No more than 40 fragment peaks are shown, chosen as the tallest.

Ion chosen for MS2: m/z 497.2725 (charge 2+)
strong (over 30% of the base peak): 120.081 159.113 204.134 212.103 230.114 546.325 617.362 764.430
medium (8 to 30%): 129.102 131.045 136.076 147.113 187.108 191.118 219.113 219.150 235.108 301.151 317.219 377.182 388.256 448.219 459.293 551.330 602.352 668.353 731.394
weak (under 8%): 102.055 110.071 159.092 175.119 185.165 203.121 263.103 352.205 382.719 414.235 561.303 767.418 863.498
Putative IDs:
1) (+43.01)-SVFASAAIGK (confidence 0.45)
2) (+43.01)-SVFASAALGK (confidence 0.45)
These differ only by I and L, which have the same mass.
Observed mass: 992.530 Da
Annotation, assuming the first: immonium F (120.08), y1-H2O (129.10), b1 (131.05), y1 (147.11), y2-NH3 (187.11), int(FA-CO) (191.12), y2 (204.13), b2-H2O (212.10), int(FA) (219.11), b2 (230.11), int(ASAA) (301.15), y3 (317.22), b3 (377.18), y8++ (382.72), y4 (388.26), b4 (448.22), y5 (459.29), y6 (546.33), y7 (617.36), y8 (764.43), y9 (863.50)

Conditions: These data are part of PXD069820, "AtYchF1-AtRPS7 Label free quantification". Sampled organism(s): Arabidopsis thaliana. The sample: material: whole seedlings; time: 11 days old. Enzymatic digestion was performed using trypsin. Fragment spectra were generated by HCD and measured on Orbitrap Fusion Lumos.